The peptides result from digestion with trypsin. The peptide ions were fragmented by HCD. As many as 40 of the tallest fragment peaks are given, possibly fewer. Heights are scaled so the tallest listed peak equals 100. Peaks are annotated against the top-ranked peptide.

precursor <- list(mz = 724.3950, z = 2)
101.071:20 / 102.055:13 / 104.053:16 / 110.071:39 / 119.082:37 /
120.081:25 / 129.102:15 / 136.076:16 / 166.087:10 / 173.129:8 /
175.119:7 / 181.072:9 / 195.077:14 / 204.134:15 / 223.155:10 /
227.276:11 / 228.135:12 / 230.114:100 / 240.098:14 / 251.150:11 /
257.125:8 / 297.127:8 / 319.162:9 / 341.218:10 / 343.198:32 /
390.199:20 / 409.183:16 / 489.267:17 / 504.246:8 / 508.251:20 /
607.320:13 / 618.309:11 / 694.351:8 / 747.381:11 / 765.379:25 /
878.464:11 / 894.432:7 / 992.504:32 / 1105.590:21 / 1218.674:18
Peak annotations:
204.134	y2 +GK
319.162	y3 +D
390.199	y4 +A
489.267	y5 +V
618.309	y6 +E
765.379	y7 +F
878.464	y8 +L
992.504	y9 +N
1105.590	y10 +I
1218.674	y11 +L
230.114	b2 +TQ
343.198	b3 +L
129.102	y1-H2O
228.135	int(IN)
341.218	int(LIN)
504.246	int(NLFE)
101.071	imm(Q)
102.055	imm(E)
120.081	imm(F)
Likeliest peptide: TQLINLFEVADGK, almost certain, 99%
Modified residues: none | Formula: C65H106N16O21 | Theoretical neutral mass: 1446.7718 Da | Matched intensity: 58% | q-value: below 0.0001 | Order taken from the database: T1-Q2, G12-K13